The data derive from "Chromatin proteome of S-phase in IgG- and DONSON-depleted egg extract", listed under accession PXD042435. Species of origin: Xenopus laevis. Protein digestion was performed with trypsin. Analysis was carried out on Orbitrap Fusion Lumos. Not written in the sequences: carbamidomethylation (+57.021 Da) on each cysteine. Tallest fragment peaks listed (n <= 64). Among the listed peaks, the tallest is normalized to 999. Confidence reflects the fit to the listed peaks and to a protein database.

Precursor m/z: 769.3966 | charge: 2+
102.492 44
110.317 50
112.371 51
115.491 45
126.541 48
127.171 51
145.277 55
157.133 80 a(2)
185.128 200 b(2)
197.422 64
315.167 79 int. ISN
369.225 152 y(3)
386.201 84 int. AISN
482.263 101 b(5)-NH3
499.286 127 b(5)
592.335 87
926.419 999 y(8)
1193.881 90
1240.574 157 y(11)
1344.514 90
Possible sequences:
#1 IAISNLPDSEEPPR - 0.90
Chemical formula: C66H108N18O24; Explained intensity: 75%; Bonds covered: 5 of 13; Precursor neutral mass: 1536.779 Da; Stretches of unproven order: I1-A2, S4-N5, P7-E11, P12-R14